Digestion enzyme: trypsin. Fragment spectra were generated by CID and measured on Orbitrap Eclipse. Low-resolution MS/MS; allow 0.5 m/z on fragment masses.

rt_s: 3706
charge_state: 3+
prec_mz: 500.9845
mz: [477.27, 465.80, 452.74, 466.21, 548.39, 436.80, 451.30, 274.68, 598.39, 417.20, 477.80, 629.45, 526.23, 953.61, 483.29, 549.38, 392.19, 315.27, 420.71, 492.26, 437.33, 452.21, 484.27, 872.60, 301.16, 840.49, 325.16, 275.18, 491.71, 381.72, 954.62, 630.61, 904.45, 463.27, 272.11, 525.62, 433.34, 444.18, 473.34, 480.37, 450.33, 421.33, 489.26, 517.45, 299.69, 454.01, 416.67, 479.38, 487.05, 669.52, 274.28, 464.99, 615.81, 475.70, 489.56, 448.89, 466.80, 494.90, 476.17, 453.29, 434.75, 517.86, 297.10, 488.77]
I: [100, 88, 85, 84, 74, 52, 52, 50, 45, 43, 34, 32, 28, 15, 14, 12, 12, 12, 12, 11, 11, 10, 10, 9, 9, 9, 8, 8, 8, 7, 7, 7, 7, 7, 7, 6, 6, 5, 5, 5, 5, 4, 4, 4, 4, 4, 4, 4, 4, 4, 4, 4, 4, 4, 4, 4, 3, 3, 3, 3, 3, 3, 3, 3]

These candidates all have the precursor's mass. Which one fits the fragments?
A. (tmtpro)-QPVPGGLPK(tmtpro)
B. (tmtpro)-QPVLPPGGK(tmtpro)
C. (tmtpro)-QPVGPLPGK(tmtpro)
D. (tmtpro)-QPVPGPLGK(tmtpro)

A, peptide (tmtpro)-QPVPGGLPK(tmtpro).

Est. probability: 99%
Marked peaks: 274.68 -> y2(2+) | 315.27 -> b3(2+) | 392.19 -> b5(2+) | 420.71 -> b6(2+) | 436.80 -> y6(2+) | 451.30 -> y1 | 452.21 -> y1 isotope | 477.27 -> b7(2+) | 548.39 -> y2 | 549.38 -> y2 isotope | 629.45 -> b3 | 630.61 -> b3 isotope | 840.49 -> b6 | 872.60 -> y6 | 953.61 -> b7